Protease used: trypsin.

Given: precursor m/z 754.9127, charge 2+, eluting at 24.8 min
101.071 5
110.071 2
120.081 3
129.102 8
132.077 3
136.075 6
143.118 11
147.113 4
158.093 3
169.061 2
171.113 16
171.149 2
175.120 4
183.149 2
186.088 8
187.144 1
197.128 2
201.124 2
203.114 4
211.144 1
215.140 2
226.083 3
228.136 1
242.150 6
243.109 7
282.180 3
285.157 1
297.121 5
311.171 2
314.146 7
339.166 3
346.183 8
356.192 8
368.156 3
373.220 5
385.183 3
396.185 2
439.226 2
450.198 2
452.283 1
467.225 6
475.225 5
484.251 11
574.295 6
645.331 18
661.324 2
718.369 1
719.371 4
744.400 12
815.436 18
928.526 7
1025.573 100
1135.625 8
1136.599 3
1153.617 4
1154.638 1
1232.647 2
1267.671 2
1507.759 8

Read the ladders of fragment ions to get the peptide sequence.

The neutral mass is 1507.811 Da for the 2+ precursor at m/z 754.9127.

y series from the C-terminal end, starting value H2O + H+ (19.018):
y1 175.120: +156.102 = R
y? 346.183: +171.063 = a gap that may be G + N (this step gives no order)
y? 475.225: +129.042 = E
y? 574.295: +99.070 = V
y? 645.331: +71.036 = A
y? 744.400: +99.069 = V
y? 815.436: +71.036 = A
y? 928.526: +113.090 = L/I
y? 1025.573: +97.047 = P
y? 1267.671: +242.098 = a gap that may be N + Q (this step gives no order)
From the final y ion to the whole peptide (MH+): 241.15 = a gap that may be L/I + Q (this step gives no order)

We read the b series from the N-terminus, starting from a proton (1.007):
b2 171.113: +170.106 = a gap that may be A + V, or G + L/I (this step gives no order)
b3 242.150: +71.037 = A
b4 356.192: +114.042 = N
b5 484.251: +128.059 = Q

Result: {170.106}ANQPLAVAVE{171.063}R, incomplete where a mass is shown. Each L may be isoleucine.

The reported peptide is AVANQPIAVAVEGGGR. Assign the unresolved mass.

AV weighs 170.106, for the gap of 170.106.
GGG weighs 171.064, for the gap of 171.063.
Peptide mass: 1507.811 Da (calculated).

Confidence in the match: confident, 99%
Fragment ions: 101.071 imm. Q; 143.118 a(2); 158.093 y(1)-NH3; 171.113 b(2); 175.120 y(1); 183.149 internal-PI-CO; 186.088 internal-AN; 211.144 internal-PI; 242.150 b(3); 243.109 internal-NQ; 282.180 internal-PIA; 285.157 internal-VAN; 314.146 internal-ANQ; 339.166 b(4)-NH3; 346.183 y(4); 356.192 b(4); 452.283 internal-PIAVA; 467.225 b(5)-NH3; 475.225 y(5); 484.251 b(5); 574.295 y(6); 645.331 y(7); 744.400 y(8); 815.436 y(9); 928.526 y(10); 1025.573 y(11); 1135.625 y(12)-H2O; 1136.599 y(12)-NH3; 1267.671 y(13)